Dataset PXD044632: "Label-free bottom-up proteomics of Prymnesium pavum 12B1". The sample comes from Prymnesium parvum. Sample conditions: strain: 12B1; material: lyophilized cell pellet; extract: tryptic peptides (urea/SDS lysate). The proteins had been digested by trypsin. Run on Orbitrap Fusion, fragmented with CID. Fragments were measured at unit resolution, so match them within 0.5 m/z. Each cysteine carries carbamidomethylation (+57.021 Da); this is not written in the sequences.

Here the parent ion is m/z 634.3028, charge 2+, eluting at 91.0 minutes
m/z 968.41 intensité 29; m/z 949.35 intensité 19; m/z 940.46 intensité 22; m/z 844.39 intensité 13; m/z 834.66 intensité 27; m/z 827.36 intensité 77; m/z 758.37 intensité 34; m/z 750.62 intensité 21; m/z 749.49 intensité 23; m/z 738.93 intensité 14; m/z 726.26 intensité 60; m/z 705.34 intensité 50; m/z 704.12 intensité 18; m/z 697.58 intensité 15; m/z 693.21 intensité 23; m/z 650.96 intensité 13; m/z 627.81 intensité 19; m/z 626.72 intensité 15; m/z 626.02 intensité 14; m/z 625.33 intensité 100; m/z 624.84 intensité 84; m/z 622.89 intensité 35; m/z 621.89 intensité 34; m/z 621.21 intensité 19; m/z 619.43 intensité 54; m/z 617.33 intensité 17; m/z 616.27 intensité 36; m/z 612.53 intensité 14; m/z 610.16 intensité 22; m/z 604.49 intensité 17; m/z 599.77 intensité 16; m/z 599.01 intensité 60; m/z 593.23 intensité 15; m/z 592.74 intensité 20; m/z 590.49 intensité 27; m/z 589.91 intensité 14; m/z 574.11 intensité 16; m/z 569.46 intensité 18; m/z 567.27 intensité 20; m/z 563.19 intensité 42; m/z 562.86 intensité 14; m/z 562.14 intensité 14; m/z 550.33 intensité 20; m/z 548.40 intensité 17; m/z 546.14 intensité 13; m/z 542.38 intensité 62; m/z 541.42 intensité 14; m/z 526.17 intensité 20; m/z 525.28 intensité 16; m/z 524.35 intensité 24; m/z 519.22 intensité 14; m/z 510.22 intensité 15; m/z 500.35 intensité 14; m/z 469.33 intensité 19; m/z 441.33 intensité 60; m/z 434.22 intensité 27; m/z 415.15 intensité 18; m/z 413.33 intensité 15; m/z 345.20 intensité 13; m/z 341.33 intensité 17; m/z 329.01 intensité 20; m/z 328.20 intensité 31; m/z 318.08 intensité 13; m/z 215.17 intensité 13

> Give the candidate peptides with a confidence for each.
TLLLTYEDNDA
P(correct): 99%
Next best: n/a

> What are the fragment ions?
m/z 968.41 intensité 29 [unassigned]; m/z 949.35 intensité 19 [unassigned]; m/z 940.46 intensité 22 [y8]; m/z 844.39 intensité 13 [unassigned]; m/z 834.66 intensité 27 [unassigned]; m/z 827.36 intensité 77 [y7]; m/z 758.37 intensité 34 [unassigned]; m/z 750.62 intensité 21 [unassigned]; m/z 749.49 intensité 23 [unassigned]; m/z 738.93 intensité 14 [unassigned]; m/z 726.26 intensité 60 [y6]; m/z 705.34 intensité 50 [b6]; m/z 704.12 intensité 18 [unassigned]; m/z 697.58 intensité 15 [unassigned]; m/z 693.21 intensité 23 [unassigned]; m/z 650.96 intensité 13 [unassigned]; m/z 627.81 intensité 19 [unassigned]; m/z 626.72 intensité 15 [unassigned]; m/z 626.02 intensité 14 [unassigned]; m/z 625.33 intensité 100 [prec-H2O^2]; m/z 624.84 intensité 84 [unassigned]; m/z 622.89 intensité 35 [unassigned]; m/z 621.89 intensité 34 [unassigned]; m/z 621.21 intensité 19 [unassigned]; m/z 619.43 intensité 54 [unassigned]; m/z 617.33 intensité 17 [unassigned]; m/z 616.27 intensité 36 [unassigned]; m/z 612.53 intensité 14 [unassigned]; m/z 610.16 intensité 22 [unassigned]; m/z 604.49 intensité 17 [unassigned]; m/z 599.77 intensité 16 [unassigned]; m/z 599.01 intensité 60 [unassigned]; m/z 593.23 intensité 15 [unassigned]; m/z 592.74 intensité 20 [unassigned]; m/z 590.49 intensité 27 [unassigned]; m/z 589.91 intensité 14 [unassigned]; m/z 574.11 intensité 16 [unassigned]; m/z 569.46 intensité 18 [unassigned]; m/z 567.27 intensité 20 [unassigned]; m/z 563.19 intensité 42 [y5]; m/z 562.86 intensité 14 [unassigned]; m/z 562.14 intensité 14 [unassigned]; m/z 550.33 intensité 20 [unassigned]; m/z 548.40 intensité 17 [unassigned]; m/z 546.14 intensité 13 [y5-NH3]; m/z 542.38 intensité 62 [b5]; m/z 541.42 intensité 14 [unassigned]; m/z 526.17 intensité 20 [unassigned]; m/z 525.28 intensité 16 [unassigned]; m/z 524.35 intensité 24 [b5-H2O]; m/z 519.22 intensité 14 [unassigned]; m/z 510.22 intensité 15 [unassigned]; m/z 500.35 intensité 14 [unassigned]; m/z 469.33 intensité 19 [unassigned]; m/z 441.33 intensité 60 [b4]; m/z 434.22 intensité 27 [y4]; m/z 415.15 intensité 18 [unassigned]; m/z 413.33 intensité 15 [a4]; m/z 345.20 intensité 13 [unassigned]; m/z 341.33 intensité 17 [unassigned]; m/z 329.01 intensité 20 [unassigned]; m/z 328.20 intensité 31 [b3]; m/z 318.08 intensité 13 [unassigned]; m/z 215.17 intensité 13 [b2]